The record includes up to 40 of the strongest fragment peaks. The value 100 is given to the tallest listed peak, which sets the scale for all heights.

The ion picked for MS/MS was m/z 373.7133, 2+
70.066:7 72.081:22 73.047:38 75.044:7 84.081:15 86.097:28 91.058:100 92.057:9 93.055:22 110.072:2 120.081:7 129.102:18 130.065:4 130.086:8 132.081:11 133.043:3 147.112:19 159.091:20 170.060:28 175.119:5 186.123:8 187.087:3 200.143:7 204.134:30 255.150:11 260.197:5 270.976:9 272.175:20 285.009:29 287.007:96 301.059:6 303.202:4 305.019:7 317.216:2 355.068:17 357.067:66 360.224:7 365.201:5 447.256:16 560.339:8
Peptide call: WISGVGK
ID confidence: high, 99%
Lower-ranked matches: none in contention
Modifications: none | Theoretical neutral mass: 745.4123 Da | Bond coverage: 6 of 6 | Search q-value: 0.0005 | Measured neutral mass: 745.412 Da
Fragment matches:
72.081,imm. V
84.081,imm. K-NH3
86.097,imm. L/I
129.102,y1-H2O
130.086,y1-NH3
147.112,y1
159.091,imm. W
186.123,y2-H2O
204.134,y2
272.175,a2
303.202,y3
360.224,y4
365.201,parent-NH3^2
447.256,y5
560.339,y6

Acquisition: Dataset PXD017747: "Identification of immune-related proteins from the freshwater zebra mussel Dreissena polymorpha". Organism of origin: Dreissena polymorpha. Peptides were produced with trypsin as the protease. Spectrometer: Q Exactive HF.